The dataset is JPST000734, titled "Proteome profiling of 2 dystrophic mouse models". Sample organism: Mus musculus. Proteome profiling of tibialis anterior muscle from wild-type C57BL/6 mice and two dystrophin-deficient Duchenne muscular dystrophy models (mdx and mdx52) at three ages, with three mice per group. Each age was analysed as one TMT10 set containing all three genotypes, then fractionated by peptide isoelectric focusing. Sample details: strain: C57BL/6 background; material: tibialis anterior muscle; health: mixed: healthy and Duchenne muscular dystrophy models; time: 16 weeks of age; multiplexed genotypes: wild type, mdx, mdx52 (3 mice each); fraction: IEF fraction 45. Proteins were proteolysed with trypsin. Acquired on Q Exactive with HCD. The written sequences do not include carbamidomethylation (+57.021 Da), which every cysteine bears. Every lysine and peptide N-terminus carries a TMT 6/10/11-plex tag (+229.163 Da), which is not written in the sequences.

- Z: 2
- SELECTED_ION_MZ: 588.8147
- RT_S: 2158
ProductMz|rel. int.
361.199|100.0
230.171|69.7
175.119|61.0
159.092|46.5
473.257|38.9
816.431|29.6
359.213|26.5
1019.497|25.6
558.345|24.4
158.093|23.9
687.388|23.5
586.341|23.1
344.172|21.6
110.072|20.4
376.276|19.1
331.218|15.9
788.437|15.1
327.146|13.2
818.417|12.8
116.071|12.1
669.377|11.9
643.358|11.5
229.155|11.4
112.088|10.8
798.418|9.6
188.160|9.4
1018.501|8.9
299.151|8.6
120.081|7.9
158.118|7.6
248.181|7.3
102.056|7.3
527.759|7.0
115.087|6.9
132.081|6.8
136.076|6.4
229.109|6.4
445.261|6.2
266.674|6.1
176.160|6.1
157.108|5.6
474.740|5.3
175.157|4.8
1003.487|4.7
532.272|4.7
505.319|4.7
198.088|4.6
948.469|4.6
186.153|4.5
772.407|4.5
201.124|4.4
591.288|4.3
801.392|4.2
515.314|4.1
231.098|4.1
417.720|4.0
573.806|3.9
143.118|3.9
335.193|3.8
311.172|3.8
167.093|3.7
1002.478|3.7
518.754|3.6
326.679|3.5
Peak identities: imm E (102.056), imm R-NH3 (112.088), y1-H2O (157.108), y1-NH3 (158.093), imm W (159.092), y1 (175.119), tag ion (230.171), int TE (231.098), a1 (331.218), y2-NH3 (344.172), b1 (359.213), y2 (361.199), a2 (445.261), b2 (473.257), a3 (558.345), b3 (586.341), y4 (591.288), b4-H2O (669.377), b4 (687.388), a5 (788.437), b5-H2O (798.418), y6-NH3 (801.392), b5 (816.431), y6 (818.417)
Ranking: {"ENITEWR": 0.99}
Modifications: only the fixed ones; Molecular formula: C49[13C]4H82N13[15N]O16; Backbone bonds with an ion: 6 of 6; From protein: Ribose-phosphate pyrophosphokinase 2 (Prps2, Q9CS42); Protein's organism: Mus musculus; Neutral mass: 1175.615 Da